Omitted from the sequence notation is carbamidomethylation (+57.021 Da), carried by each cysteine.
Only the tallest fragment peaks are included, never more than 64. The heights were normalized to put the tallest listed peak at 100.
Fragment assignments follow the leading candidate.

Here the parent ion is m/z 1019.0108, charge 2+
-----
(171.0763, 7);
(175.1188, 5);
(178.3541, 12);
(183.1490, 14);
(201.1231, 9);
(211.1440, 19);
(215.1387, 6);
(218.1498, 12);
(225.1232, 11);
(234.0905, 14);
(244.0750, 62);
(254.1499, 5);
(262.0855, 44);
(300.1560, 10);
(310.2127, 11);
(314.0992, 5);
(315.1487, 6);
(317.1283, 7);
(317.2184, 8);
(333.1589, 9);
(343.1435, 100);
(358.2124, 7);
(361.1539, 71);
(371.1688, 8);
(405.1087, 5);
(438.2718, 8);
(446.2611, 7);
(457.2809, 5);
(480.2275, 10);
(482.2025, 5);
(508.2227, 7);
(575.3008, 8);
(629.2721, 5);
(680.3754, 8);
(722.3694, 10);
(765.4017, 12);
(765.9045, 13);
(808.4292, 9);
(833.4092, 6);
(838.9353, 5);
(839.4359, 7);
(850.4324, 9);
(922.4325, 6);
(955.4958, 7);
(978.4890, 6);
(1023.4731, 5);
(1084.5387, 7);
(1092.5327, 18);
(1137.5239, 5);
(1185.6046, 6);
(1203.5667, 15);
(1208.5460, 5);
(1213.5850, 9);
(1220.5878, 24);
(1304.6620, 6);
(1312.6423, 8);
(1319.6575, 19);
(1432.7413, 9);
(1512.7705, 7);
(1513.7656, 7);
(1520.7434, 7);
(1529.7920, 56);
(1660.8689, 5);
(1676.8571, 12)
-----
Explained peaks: 218.1498 [y2 +AK]; 317.2184 [y3 +V]; 446.2611 [y4 +E]; 575.3008 [y5 +E]; 722.3694 [y6 +F]; 850.4324 [y7 +Q]; 978.4890 [y8 +Q]; 1092.5327 [y9 +N]; 1220.5878 [y10 +Q]; 1319.6575 [y11 +V]; 1432.7413 [y12 +L]; 1529.7920 [y13 +P]; 765.4017 [y13²⁺]; 1676.8571 [y14 +F]; 838.9353 [y14²⁺]; 262.0855 [b2 +CT]; 361.1539 [b3 +V]; 508.2227 [b4 +F]; 201.1231 [y2-NH3]; 833.4092 [y7-NH3]; 1203.5667 [y10-NH3]; 1512.7705 [y13-NH3]; 244.0750 [b2-H2O]; 343.1435 [b3-H2O]; 234.0905 [a2]; 333.1589 [a3]; 480.2275 [a4]; 183.1490 [int PL-CO]; 211.1440 [int PL]; 300.1560 [int EVA]; 310.2127 [int PLV]; 358.2124 [int FPL]; 371.1688 [int QNQ]; 438.2718 [int PLVQ]; 457.2809 [int VFPL]; 680.3754 [int PLVQNQ]; 765.9045 [y13²⁺ 13C]; 839.4359 [y14²⁺ 13C]; 1513.7656 [y13-NH3 13C]
Candidates:
  CTVFPLVQNQQFEEVAK - secure
Monoisotopic mass: 2036.0037 Da | Cleavages seen: 14 of 16 | Taxon: Arabidopsis thaliana | Measured neutral mass: 2036.007 Da

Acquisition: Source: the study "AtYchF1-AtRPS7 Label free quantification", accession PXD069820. The sample originates from Arabidopsis thaliana. Label-free proteomics of Arabidopsis seedlings overexpressing AtYchF1 or AtRPS7 in their respective knockdown mutant backgrounds. Lines expressing interaction-deficient mutant forms are included to assess the functional significance of the YchF1–RPS7 interaction, with Columbia wild type as a control. Experimental condition: material: whole seedlings; time: 11 days old. Proteins were digested with trypsin. Instrument: Orbitrap Fusion Lumos; fragmentation: HCD.